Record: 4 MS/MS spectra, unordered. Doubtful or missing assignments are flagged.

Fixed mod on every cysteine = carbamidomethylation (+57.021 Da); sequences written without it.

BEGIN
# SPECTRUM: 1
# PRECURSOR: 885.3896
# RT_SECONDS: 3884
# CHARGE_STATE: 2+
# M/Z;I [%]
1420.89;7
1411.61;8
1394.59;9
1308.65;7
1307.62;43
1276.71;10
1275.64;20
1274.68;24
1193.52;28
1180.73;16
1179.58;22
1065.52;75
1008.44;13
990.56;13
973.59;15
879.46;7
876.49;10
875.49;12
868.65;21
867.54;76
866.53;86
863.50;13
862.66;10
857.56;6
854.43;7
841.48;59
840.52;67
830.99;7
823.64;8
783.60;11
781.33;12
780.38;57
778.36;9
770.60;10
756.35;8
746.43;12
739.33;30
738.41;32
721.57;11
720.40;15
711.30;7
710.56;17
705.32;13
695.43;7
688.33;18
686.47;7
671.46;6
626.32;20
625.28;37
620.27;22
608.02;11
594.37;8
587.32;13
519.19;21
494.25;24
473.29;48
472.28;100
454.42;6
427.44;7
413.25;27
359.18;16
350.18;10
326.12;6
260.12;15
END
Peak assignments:
y9: 1065.52
y6: 780.38
y11: 1307.62
y10: 1193.52
y5: 620.27
y4: 519.19
b6-NH3: 688.33
y3: 359.18
b9-NH3: 973.59
b6: 705.32
y8: 1008.44
b9: 990.56
y13++: 746.43
y6 13C: 781.33
b3: 350.18
b12-NH3: 1394.59
b12: 1411.61
y11 13C: 1308.65
y12++: 711.30
y12: 1420.89
y7: 879.46
Match: MFALNQGEVCTCPSR (almost certain, 99%)

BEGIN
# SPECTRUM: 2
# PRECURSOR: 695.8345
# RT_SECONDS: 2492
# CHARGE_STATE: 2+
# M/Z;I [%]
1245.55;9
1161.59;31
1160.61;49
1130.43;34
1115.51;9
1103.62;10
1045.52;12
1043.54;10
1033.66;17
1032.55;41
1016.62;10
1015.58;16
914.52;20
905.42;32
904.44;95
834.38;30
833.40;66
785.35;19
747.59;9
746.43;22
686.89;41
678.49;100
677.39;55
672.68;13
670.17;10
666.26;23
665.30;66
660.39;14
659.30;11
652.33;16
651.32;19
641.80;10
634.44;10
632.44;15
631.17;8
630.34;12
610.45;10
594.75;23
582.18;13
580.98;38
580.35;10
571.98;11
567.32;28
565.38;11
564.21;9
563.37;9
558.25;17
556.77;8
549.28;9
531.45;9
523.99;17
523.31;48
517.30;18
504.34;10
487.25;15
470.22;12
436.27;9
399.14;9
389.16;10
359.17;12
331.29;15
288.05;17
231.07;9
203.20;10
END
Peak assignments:
y8: 904.44
y7: 833.40
y11: 1160.61
y9: 1032.55
precursor-H2O++: 686.89
y11++: 580.98
y8 13C: 905.42
y11 13C: 1161.59
y7 13C: 834.38
y6: 746.43
y4: 517.30
b3: 288.05
b6: 558.25
y9 13C: 1033.66
y5: 632.44
b5: 487.25
y12++: 630.34
b4: 359.17
b5-NH3: 470.22
a2: 203.20
y3: 389.16
y10: 1103.62
y6 13C: 747.59
b11: 1115.51
b2: 231.07
Match: MVGAQASNDQLEK (almost certain, 99%)

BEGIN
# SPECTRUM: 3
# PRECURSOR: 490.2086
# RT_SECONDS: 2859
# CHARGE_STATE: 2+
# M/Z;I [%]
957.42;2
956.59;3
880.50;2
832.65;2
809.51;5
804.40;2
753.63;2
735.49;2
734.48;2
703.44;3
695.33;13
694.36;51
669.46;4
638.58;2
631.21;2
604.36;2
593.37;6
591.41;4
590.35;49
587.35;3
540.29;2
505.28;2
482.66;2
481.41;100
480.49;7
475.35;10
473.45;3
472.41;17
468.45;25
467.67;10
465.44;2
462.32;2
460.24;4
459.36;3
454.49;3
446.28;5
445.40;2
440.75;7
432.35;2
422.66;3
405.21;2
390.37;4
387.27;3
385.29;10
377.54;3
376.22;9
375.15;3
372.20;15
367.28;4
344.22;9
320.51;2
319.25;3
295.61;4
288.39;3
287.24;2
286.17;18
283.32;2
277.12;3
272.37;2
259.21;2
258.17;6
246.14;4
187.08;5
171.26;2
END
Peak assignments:
precursor-H2O++: 481.41
y5: 694.36
b2: 286.17
y5 13C: 695.33
y6++: 440.75
a2: 258.17
y4: 593.37
b3: 387.27
y2: 319.25
y6: 880.50
Match: VWTNCYH (more likely than not, 80%); else another sequence or form (less likely, 20%)

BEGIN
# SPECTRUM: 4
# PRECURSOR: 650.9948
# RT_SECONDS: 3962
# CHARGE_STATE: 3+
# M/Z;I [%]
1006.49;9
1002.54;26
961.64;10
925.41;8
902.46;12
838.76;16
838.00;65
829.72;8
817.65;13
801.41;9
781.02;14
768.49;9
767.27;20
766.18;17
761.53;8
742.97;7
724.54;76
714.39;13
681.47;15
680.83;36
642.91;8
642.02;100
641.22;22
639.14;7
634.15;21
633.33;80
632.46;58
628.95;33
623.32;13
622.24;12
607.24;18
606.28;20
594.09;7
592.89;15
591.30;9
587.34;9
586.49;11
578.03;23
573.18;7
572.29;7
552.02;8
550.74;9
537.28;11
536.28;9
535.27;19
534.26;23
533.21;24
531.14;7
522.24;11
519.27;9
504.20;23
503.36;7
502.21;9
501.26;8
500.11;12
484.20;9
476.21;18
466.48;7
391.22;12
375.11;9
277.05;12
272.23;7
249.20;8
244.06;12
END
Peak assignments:
y13++: 724.54
y15++: 838.00
y11++: 632.46
y12++: 680.83
b4: 504.20
y14++ or y6: 781.02
b2: 277.05
b3 or y6++: 391.22
y16++: 902.46
b10++: 537.28
b5: 591.30
y8: 1006.49
a2: 249.20
Match: FENISPVTGKPFCEVAR (almost certain, 99%)

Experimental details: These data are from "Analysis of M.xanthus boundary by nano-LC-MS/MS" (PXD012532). The sample is from Myxococcus xanthus DK 1622. Experimental condition: strain: DK1622; material: colony cells from interaction zone; medium: CTT agar (1.5%); pairing: wild type with wild type (non-boundary); genotype: wild type. The sample was digested using trypsin. Instrument: LTQ Orbitrap Velos; fragmentation: CID. Expect fragment mass errors of up to 0.5 m/z.